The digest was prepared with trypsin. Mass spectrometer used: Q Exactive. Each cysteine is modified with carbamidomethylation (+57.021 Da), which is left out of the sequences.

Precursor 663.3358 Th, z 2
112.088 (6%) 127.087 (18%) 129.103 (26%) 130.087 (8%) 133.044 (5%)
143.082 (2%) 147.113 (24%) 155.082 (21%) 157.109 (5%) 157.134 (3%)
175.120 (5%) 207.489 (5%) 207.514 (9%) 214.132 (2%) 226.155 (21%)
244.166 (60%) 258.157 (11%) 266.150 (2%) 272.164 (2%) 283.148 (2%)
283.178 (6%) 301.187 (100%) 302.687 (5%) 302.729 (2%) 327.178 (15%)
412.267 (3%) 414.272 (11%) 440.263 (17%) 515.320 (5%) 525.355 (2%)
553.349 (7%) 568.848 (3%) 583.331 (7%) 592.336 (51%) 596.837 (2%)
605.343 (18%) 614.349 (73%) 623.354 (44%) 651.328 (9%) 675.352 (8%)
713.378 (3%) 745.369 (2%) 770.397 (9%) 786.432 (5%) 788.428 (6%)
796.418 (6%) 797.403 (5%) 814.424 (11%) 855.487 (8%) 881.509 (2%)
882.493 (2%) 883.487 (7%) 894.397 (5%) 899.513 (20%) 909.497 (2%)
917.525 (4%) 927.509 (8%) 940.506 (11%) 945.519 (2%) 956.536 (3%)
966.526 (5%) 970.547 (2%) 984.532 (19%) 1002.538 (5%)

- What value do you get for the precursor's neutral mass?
  The neutral mass is 1324.657 Da, from (m/z − 1.00728) × 2.

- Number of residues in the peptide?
  Length: 11 residues.

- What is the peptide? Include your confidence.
  RTS[+79.9663]IICTIGPK
Reliability: 0.98
Lower-ranked matches: none in contention

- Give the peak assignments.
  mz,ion
301.187,y3
614.349,precursor-98^2+
244.166,y2
129.103,y1-18
147.113,y1
155.082,int GP
226.155,y2-18
984.532,b9-98
127.087,int GP-28
440.263,b4-98
327.178,b3-98
258.157,b2
414.272,y4
814.424,b7-98
651.328,b5
927.509,b8-98
675.352,y6
130.087,y1-17
553.349,b5-98
788.428,y7
283.178,y3-18
112.088,immonium R-17
133.044,immonium C(cam)
515.320,y5
894.397,b7-18
713.378,b6-98
970.547,y9-98

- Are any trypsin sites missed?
  1; cleavage was missed after R1.

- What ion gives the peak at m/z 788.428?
  The annotation at m/z 788.428 is y7, which stands for the last 7 residues (ICTIGPK), charge 1+.

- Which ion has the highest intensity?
  The peak at m/z 301.187 is assigned to y3, which represents the last 3 residues (GPK), charge 1+.